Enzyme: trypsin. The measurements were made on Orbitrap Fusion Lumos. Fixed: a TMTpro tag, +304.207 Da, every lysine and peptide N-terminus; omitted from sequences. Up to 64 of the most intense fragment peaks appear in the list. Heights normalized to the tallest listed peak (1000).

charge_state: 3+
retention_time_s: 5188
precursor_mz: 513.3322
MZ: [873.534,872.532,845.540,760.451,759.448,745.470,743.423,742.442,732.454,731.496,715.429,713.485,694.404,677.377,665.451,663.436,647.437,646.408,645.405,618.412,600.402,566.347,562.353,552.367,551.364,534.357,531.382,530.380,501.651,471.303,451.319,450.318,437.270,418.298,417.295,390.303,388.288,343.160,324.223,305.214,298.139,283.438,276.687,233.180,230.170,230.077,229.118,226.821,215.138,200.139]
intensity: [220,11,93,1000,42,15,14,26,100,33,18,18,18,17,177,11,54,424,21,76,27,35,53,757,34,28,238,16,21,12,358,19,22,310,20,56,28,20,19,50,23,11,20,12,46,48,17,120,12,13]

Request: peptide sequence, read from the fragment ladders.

Precursor: m/z 513.3322; charge: 3+; neutral mass: 1536.975 Da.

y ions: C-terminus first, starting mass water plus a proton (19.018):
y1 451.319: +432.301 = K(+304.21)
y2 552.367: +101.048 = T
y3 665.451: +113.084 = L/I
What remains between the final y ion and the whole peptide (MH+)? 872.53 = residues left unassigned

The b ladder begins at 1.007 (a proton) and is read from the N-terminus:
b1 418.298: +417.291 = L/I with the terminal +304.21
b2 531.382: +113.084 = L/I
b3 646.408: +115.026 = D
b4 760.451: +114.043 = N
b5 873.534: +113.083 = L/I
Between the last b ion and the whole peptide (MH+ - H2O): 646.44 = residues left unassigned

Peptide: LLDNLLTK | calculated mass: 1536.974 Da. Caveat: nothing in these steps tells L from I.

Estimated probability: 99%
Fragment assignments: [(215.138, "LT internal"), (229.118, "LD internal"), (230.077, "DN internal"), (276.687, "y2 2+"), (305.214, "cleaved tag"), (324.223, "y3-H2O 2+"), (343.160, "LDN internal"), (390.303, "a1"), (418.298, "b1"), (451.319, "y1"), (531.382, "b2"), (534.357, "y2-H2O"), (552.367, "y2"), (618.412, "a3"), (646.408, "b3"), (647.437, "y3-H2O"), (665.451, "y3"), (732.454, "a4"), (742.442, "b4-H2O"), (743.423, "b4-NH3"), (760.451, "b4"), (845.540, "a5"), (873.534, "b5")]